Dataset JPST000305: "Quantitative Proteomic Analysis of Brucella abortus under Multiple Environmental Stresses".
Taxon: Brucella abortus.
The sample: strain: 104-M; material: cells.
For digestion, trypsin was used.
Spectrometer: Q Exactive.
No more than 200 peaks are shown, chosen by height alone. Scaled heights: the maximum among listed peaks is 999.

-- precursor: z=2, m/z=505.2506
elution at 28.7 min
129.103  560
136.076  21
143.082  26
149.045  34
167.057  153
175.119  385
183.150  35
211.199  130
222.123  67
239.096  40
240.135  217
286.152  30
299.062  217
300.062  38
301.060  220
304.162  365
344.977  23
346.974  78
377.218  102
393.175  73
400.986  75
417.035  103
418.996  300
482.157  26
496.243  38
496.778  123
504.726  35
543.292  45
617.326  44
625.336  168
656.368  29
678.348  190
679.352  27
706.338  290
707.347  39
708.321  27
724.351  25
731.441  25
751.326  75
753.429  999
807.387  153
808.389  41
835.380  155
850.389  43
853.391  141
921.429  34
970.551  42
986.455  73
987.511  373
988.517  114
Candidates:
1. AAVEALEER with a sodium ion in place of a proton (+21.982 Da); the site is not settled | 0.90
Peak identities: b2 143.082; y1 175.119; y2-H2O 286.152; y2 304.162; b4 393.175; precursor-H2O++ 496.243; y5 617.326; a7 678.348; a7 isotope 679.352; b7 706.338; b7 isotope 707.347; y6-NH3 751.326; a8 807.387; a8 isotope 808.389; b8 835.380; y7-NH3 850.389; y8-NH3 921.429